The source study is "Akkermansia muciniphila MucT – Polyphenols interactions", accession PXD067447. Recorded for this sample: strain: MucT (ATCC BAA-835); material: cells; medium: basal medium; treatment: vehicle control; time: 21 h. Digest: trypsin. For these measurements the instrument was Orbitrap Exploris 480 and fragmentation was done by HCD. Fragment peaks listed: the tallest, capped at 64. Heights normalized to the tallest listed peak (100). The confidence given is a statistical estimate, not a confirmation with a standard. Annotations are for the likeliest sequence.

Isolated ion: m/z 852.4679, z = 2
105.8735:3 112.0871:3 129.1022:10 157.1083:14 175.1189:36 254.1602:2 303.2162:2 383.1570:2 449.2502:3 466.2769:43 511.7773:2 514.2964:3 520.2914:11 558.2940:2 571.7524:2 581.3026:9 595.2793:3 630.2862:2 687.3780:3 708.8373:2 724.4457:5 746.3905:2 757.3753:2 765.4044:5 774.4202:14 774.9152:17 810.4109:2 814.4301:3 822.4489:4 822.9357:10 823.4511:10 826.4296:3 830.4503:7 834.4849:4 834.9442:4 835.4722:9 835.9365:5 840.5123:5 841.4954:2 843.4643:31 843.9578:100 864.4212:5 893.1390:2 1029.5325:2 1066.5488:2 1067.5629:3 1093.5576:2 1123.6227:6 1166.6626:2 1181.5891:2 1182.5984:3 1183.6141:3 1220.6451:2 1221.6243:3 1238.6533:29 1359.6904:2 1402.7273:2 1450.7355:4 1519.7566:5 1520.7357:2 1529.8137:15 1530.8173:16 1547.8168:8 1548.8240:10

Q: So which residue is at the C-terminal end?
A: Residue: arginine (R).

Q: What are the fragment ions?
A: 175.12 (y1 +R), 303.22 (y2 +K), 466.28 (y3 +Y), 581.30 (y4 +D), 864.42 (y7 +GPE), 1093.56 (y9 +TK), 1547.82 (y13), 774.42 (y13++), 254.16 (b2 +RP), 840.51 (b7), 1123.62 (b10 +GPE), 1238.65 (b11 +D), 1529.81 (b13 +YK), 765.40 (b13++), 157.11 (y1-H2O), 449.25 (y3-NH3), 1530.82 (y13-NH3), 1220.65 (b11-H2O), 1221.62 (b11-NH3), 843.46 (precursor-H2O++), 843.96 (precursor-NH3++), 112.09 (imm R-NH3), 774.92 (y13++ 13C), 1548.82 (y13 13C)

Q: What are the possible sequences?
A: RPPIFTKGPEDYKR, probability 99%